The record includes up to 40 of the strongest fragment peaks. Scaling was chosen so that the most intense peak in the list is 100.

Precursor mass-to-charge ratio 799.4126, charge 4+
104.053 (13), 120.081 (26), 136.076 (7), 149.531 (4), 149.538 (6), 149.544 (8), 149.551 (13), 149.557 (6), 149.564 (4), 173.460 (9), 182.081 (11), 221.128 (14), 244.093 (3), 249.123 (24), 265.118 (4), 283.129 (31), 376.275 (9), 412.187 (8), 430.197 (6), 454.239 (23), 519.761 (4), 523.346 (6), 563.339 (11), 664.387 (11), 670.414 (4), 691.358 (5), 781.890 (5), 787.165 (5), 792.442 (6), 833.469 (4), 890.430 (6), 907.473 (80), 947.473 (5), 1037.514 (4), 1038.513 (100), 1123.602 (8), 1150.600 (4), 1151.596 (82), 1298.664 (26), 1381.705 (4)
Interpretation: [TMT6plex]-IQNAVHC[Carbamidomethyl]TDLPEDGLLEVQYFFK[TMT6plex] (confidence 90%)
Elemental formula: C140[13C]8H226N32[15N]2O42S | Theoretical neutral mass: 3193.6524 Da | Precursor error: -9.7 ppm | Measured neutral mass: 3193.621 Da
Peaks accounted for: [(376.275, "y1 +K[TMT6plex]"), (523.346, "y2 +F"), (670.414, "y3 +F"), (833.469, "y4 +Y"), (907.473, "y13++"), (1381.705, "b10"), (691.358, "b10++"), (890.430, "b14++"), (120.081, "immonium F"), (136.076, "immonium Y")]

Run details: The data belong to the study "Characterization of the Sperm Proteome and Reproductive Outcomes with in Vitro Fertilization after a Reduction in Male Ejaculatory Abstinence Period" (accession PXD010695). Source species: Homo sapiens. The peptides result from digestion with trypsin. These are HCD spectra acquired on Orbitrap Fusion.